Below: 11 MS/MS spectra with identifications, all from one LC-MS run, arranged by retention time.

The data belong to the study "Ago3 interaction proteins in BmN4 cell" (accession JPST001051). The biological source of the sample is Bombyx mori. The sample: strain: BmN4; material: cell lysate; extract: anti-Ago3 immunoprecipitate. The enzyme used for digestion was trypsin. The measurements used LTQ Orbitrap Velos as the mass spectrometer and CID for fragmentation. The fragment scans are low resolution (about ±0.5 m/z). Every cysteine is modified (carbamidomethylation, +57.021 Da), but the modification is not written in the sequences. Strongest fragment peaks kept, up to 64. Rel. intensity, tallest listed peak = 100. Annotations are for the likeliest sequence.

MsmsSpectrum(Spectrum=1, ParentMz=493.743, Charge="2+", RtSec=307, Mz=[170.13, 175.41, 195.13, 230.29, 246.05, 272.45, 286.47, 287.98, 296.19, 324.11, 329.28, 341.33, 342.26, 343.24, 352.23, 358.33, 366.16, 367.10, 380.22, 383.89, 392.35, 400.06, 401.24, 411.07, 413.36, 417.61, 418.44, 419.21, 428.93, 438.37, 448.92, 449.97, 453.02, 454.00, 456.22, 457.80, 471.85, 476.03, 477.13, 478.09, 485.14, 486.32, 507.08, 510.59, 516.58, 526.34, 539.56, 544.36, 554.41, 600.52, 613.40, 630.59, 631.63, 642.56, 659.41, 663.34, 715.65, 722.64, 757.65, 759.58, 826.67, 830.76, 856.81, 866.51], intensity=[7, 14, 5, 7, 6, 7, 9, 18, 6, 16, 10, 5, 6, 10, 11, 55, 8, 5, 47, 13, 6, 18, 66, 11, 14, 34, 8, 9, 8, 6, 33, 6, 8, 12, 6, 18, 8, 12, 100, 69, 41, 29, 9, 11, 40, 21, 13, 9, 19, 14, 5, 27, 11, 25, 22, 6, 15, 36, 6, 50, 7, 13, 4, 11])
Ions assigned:
| m/z | ion |
|---|---|
| 175.41 | y1 +R |
| 329.28 | y3 +GP |
| 600.52 | y5 +RD |
| 830.76 | y7 +DD |
| 358.33 | y6^2 or b6^2 |
| 715.65 | y6 or b6 |
| 485.14 | parent-H2O^2 |
Peptide call: RDDRDGPR
Estimated probability: 0.90

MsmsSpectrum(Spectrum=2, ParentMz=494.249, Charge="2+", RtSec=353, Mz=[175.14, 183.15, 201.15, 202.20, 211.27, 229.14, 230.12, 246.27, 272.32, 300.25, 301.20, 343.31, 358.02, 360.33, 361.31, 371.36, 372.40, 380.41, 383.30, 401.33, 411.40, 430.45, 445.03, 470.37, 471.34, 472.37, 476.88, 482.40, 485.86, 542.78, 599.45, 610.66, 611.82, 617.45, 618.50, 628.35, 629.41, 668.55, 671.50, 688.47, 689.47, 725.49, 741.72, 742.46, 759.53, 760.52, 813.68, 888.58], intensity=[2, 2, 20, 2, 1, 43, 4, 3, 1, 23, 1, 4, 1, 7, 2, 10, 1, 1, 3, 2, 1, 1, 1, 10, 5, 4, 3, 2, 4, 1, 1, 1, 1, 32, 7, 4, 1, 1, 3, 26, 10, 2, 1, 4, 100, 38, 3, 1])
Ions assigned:
| m/z | ion |
|---|---|
| 246.27 | y2 +AR |
| 360.33 | y3 +N |
| 617.45 | y5 +EQ |
| 688.47 | y6 +A |
| 759.53 | y7 +A |
| 229.14 | b2 +VE |
| 300.25 | b3 +A |
| 371.36 | b4 +A |
| 628.35 | b6 +EQ |
| 813.68 | b8 +NA |
| 470.37 | y4-H2O |
| 671.50 | y6-NH3 |
| 725.49 | b7-NH3 |
| 201.15 | a2 |
| 361.31 | y3 13C |
| 372.40 | b4 13C |
| 618.50 | y5 13C |
| 629.41 | b6 13C |
| 689.47 | y6 13C |
| 760.52 | y7 13C |
Peptide call: VEAAEQNAR
Estimated probability: 0.99

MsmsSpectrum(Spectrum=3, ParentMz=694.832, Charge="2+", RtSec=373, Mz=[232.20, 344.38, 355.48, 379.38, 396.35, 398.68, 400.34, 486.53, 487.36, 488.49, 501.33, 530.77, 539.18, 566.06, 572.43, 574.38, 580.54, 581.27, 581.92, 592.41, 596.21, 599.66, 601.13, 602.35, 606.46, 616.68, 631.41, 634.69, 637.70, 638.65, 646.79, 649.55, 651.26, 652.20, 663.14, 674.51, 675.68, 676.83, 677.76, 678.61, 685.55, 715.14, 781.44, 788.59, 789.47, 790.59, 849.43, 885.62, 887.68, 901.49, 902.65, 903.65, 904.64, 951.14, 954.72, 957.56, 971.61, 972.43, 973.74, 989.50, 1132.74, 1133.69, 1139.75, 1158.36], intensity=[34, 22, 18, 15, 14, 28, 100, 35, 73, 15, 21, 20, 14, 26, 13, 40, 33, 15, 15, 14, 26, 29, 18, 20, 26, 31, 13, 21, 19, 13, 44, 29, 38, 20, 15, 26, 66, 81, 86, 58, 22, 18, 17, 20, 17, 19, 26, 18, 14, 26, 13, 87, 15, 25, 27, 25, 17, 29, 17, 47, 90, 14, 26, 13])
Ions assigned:
| m/z | ion |
|---|---|
| 232.20 | y2 +GR |
| 400.34 | y4 +PA |
| 487.36 | y5 +S |
| 574.38 | y6 +S |
| 789.47 | y8 +NT |
| 903.65 | y9 +N |
| 1132.74 | y12 +SAA |
| 602.35 | y13^2 +A |
| 344.38 | b4 |
| 989.50 | b11 |
| 957.56 | y10-NH3 |
| 971.61 | b11-H2O |
| 972.43 | b11-NH3 |
| 488.49 | y5 13C |
| 904.64 | y9 13C |
| 1133.69 | y12 13C |
Peptide call: NAASAANNTSSPAGR
Estimated probability: 0.99

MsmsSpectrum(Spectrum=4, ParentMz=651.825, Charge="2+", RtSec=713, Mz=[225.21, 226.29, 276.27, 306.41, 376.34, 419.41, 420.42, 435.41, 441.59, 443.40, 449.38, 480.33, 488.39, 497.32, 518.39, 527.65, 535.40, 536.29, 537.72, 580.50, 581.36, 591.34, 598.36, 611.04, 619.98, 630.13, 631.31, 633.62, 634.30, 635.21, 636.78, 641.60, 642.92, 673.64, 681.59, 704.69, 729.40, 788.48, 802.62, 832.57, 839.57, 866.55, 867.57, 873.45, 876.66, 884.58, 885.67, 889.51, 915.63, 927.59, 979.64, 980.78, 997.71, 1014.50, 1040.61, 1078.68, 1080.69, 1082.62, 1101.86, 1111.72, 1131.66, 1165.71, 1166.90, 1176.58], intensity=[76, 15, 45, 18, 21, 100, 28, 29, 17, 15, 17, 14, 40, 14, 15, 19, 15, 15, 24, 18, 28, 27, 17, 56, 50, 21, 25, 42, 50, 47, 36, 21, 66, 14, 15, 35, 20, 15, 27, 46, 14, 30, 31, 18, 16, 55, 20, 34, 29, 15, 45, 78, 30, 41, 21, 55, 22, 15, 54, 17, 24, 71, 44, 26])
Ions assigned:
| m/z | ion |
|---|---|
| 419.41 | y3 +IMR |
| 633.62 | y5 +VD |
| 704.69 | y6 +A |
| 832.57 | y7 +Q |
| 979.64 | y8 +M(ox) |
| 1078.68 | y9 +V |
| 1165.71 | y10 +S |
| 225.21 | b2 +HS |
| 884.58 | b8 |
| 997.71 | b9 +I |
| 581.36 | b5-H2O |
| 866.55 | b8-H2O |
| 867.57 | b8-NH3 |
| 1111.72 | b10-NH3 |
| 443.40 | a4 |
| 306.41 | y2 or b3-H2O |
| 642.92 | parent-H2O^2 |
| 420.42 | y3 13C |
| 885.67 | b8 13C |
| 1166.90 | y10 13C |
Peptide call: HSVM(ox)QAVDIMR
Estimated probability: 0.90

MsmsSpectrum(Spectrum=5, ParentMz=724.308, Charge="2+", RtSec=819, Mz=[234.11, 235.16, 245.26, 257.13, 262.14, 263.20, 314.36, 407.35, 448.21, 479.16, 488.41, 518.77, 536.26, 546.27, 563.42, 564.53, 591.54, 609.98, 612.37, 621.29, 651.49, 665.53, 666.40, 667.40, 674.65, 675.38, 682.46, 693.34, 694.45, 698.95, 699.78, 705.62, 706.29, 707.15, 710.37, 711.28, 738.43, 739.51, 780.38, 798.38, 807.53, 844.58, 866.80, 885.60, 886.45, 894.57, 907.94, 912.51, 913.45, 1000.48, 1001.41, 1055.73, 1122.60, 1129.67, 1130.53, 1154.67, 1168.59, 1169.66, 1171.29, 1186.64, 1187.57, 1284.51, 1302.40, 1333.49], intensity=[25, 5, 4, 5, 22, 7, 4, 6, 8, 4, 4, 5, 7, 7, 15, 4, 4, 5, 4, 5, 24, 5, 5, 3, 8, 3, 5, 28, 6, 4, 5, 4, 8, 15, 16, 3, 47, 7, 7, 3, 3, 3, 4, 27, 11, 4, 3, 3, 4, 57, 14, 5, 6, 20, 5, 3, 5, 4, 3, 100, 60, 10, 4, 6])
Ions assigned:
| m/z | ion |
|---|---|
| 407.35 | y3 +M(ox)LK |
| 536.26 | y4 +E |
| 651.49 | y5 +D |
| 738.43 | y6 +S |
| 885.60 | y7 +F |
| 1000.48 | y8 +D |
| 1129.67 | y9 +E |
| 1186.64 | y10 +G |
| 262.14 | b2 +NF |
| 448.21 | b4 +GE |
| 563.42 | b5 +D |
| 710.37 | b6 +F |
| 912.51 | b8 +SD |
| 1168.59 | y10-H2O |
| 245.26 | b2-NH3 |
| 546.27 | b5-NH3 |
| 693.34 | b6-NH3 |
| 780.38 | b7-NH3 |
| 894.57 | b8-H2O |
| 1284.51 | b11-NH3 |
| 234.11 | a2 |
| 564.53 | b5 13C |
| 694.45 | b6-NH3 13C |
| 711.28 | b6 13C |
| 739.51 | y6 13C |
| 886.45 | y7 13C |
| 1001.41 | y8 13C |
| 1130.53 | y9 13C |
| 1187.57 | y10 13C |
Peptide call: NFGEDFSDEM(ox)LK
Estimated probability: 0.99

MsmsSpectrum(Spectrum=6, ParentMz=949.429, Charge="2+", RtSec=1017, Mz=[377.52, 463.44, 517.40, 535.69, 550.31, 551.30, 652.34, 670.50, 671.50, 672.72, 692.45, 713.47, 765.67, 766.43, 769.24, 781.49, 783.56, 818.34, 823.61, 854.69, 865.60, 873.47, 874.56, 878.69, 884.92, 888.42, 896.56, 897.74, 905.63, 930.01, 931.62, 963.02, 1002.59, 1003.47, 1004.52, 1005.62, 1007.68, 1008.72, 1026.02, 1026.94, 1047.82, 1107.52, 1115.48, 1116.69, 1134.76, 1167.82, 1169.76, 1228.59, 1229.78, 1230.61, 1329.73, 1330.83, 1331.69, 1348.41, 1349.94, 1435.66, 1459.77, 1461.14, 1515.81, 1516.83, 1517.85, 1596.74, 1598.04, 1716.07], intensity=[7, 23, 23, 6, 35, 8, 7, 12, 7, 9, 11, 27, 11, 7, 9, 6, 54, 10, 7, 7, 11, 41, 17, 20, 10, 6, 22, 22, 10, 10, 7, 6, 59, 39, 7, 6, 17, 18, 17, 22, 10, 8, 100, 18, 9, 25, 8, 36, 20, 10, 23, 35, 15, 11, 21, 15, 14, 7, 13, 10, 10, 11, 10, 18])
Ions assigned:
| m/z | ion |
|---|---|
| 463.44 | y4 |
| 550.31 | y5 +S |
| 713.47 | y6 +Y |
| 873.47 | y7 +C |
| 1002.59 | y8 +E |
| 1115.48 | y9 +L |
| 1228.59 | y10 +L |
| 1329.73 | y11 +T |
| 1515.81 | y13 +GE |
| 670.50 | b7 |
| 783.56 | b8 +L |
| 896.56 | b9 +L |
| 1435.66 | b13 |
| 854.69 | y15-H2O^2 |
| 652.34 | b7-H2O |
| 878.69 | b9-H2O |
| 1007.68 | b10-H2O |
| 1330.83 | b12-H2O |
| 671.50 | b7 13C |
| 874.56 | y7 13C |
| 1003.47 | y8 13C |
| 1229.78 | y10 13C |
| 1331.69 | b12-H2O 13C |
| 1516.83 | y13 13C |
Peptide call: DGPLGETLLECYSCGAR
Estimated probability: 0.99

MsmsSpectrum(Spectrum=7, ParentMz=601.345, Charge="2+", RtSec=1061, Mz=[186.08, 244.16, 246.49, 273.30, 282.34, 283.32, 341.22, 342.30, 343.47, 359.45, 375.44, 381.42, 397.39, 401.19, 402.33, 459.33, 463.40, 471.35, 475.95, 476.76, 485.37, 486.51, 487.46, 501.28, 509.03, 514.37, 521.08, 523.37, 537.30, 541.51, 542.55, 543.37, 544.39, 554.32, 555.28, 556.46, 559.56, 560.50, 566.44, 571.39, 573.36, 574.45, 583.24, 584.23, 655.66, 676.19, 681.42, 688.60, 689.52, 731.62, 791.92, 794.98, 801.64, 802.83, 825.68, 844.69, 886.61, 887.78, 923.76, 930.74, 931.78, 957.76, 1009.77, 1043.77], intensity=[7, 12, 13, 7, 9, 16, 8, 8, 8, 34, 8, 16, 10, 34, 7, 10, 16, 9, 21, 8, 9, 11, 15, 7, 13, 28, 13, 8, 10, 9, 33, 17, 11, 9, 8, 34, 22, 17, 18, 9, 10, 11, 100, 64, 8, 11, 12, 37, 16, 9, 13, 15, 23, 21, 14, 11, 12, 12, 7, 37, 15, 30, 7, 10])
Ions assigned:
| m/z | ion |
|---|---|
| 359.45 | y3 +IAR |
| 559.56 | y5 +SI |
| 688.60 | y6 +E |
| 801.64 | y7 +I |
| 930.74 | y8 +E |
| 1043.77 | y9 +L |
| 514.37 | b5 |
| 541.51 | y5-H2O |
| 542.55 | y5-NH3 |
| 825.68 | b8-H2O |
| 1009.77 | b10-H2O |
| 486.51 | a5 |
| 401.19 | b4 or y7^2 |
| 689.52 | y6 13C |
| 931.78 | y8 13C |
Peptide call: SALEIESIIAR
Estimated probability: 0.99

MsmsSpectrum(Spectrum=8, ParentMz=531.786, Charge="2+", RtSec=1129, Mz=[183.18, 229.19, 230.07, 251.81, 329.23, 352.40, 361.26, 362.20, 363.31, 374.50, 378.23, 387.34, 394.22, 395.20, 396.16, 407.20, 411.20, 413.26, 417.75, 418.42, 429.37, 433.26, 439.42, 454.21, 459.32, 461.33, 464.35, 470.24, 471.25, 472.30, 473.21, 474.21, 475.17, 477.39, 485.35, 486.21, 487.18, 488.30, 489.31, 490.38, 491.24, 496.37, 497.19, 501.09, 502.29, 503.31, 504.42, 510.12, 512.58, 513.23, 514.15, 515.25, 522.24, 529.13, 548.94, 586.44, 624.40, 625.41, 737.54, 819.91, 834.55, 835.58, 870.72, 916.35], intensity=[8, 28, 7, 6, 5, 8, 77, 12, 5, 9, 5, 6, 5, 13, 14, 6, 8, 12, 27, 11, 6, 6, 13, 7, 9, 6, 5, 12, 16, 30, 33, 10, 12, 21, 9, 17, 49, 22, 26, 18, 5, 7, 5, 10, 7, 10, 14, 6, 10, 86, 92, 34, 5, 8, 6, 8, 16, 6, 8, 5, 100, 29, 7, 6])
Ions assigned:
| m/z | ion |
|---|---|
| 477.39 | y4 |
| 624.40 | y5 +F |
| 737.54 | y6 +L |
| 834.55 | y7 +P |
| 417.75 | y7^2 |
| 229.19 | b2 +LD |
| 439.42 | b4 +PL |
| 586.44 | b5 +F |
| 459.32 | y4-H2O |
| 835.58 | y7 13C |
Peptide call: LDPLFGSWK
Estimated probability: 0.99

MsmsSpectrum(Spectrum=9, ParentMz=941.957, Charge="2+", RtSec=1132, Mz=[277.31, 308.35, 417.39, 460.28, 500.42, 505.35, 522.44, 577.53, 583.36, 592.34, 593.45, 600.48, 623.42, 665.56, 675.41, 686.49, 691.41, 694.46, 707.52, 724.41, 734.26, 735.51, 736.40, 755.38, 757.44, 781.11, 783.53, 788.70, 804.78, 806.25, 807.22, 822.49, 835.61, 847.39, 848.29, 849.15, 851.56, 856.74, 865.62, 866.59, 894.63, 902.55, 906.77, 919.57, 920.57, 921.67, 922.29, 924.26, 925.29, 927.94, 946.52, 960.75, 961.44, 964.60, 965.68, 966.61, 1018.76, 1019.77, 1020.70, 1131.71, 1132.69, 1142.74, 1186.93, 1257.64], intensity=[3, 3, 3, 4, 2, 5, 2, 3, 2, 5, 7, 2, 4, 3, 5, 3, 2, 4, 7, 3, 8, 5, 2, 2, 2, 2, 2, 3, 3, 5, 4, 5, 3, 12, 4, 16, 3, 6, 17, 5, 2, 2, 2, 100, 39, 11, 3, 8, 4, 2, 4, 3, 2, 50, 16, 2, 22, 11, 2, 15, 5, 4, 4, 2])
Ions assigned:
| m/z | ion |
|---|---|
| 675.41 | y6 |
| 822.49 | y7 +F |
| 919.57 | y8 +P |
| 1018.76 | y9 +V |
| 1131.71 | y10 +L |
| 865.62 | b7 |
| 964.60 | b8 +V |
| 902.55 | y8-NH3 |
| 847.39 | b7-H2O |
| 946.52 | b8-H2O |
| 724.41 | a6 |
| 848.29 | b7-H2O 13C |
| 866.59 | b7 13C |
| 920.57 | y8 13C |
| 965.68 | b8 13C |
| 1019.77 | y9 13C |
| 1132.69 | y10 13C |
Peptide call: EACDYLLVPFDANTVR
Estimated probability: 0.90

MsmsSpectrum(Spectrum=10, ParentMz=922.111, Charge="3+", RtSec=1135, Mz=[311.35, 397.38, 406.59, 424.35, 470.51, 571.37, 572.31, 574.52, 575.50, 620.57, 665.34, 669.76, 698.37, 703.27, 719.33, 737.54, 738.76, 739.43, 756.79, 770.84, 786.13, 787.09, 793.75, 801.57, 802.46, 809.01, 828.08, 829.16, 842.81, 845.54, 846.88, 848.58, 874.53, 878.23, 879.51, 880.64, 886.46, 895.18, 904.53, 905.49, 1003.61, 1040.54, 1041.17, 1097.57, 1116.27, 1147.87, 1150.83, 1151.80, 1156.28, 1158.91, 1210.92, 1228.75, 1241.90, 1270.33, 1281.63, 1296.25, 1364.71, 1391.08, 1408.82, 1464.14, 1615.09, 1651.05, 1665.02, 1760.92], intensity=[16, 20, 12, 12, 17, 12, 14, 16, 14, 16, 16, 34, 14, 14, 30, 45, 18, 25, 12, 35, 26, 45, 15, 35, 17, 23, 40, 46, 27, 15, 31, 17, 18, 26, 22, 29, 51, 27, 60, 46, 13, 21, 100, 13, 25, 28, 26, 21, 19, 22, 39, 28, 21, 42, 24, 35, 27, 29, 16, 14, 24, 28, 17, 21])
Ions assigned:
| m/z | ion |
|---|---|
| 574.52 | y5 |
| 737.54 | y6 +Y |
| 874.53 | y7 +H |
| 1003.61 | y8 +E |
| 1150.83 | y9 +F |
| 1408.82 | y11 +EE |
| 470.51 | y11^3 |
| 1040.54 | y17^2 |
| 846.88 | y21^3 |
| 572.31 | b5 |
| 1228.75 | b11 |
| 1615.09 | b14 +KEE |
| 311.35 | b3-H2O |
| 1151.80 | y9 13C |
Peptide call: NLTQDITEEALKEEFEHYGNVER
Estimated probability: 0.90

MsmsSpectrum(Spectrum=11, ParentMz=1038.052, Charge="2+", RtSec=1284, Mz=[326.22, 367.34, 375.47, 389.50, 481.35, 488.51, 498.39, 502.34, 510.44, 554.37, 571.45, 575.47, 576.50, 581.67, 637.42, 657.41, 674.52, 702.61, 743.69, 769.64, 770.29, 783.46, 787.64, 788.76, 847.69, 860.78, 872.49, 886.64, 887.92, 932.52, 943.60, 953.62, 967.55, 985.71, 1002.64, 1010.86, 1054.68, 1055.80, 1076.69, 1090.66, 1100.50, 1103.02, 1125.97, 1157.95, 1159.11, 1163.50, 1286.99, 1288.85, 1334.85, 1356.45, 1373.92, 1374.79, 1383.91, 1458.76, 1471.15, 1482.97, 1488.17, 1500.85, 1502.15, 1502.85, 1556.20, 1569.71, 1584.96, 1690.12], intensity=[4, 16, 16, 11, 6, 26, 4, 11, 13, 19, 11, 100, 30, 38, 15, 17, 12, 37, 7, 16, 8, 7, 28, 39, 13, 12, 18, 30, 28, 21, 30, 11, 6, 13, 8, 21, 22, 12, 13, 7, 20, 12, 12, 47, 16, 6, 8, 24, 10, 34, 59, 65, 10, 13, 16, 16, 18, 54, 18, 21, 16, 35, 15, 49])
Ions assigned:
| m/z | ion |
|---|---|
| 389.50 | y3 +ELK |
| 488.51 | y4 +V |
| 575.47 | y5 +S |
| 674.52 | y6 +V |
| 787.64 | y7 +L |
| 886.64 | y8 +V |
| 985.71 | y9 +V |
| 1157.95 | y11 +GD |
| 1286.99 | y12 +E |
| 1373.92 | y13 +S |
| 502.34 | b4 |
| 702.61 | b6 +SL |
| 1090.66 | b10 |
| 1288.85 | b12 +VV |
| 1500.85 | b14 +LV |
| 769.64 | y7-H2O |
| 967.55 | y9-H2O |
| 571.45 | b5-H2O |
| 1383.91 | b13-H2O |
| 1482.97 | b14-H2O |
| 576.50 | y5 13C |
| 1159.11 | y11 13C |
Peptide call: CLIDSLSEGDVVLVSVELK
Estimated probability: 0.99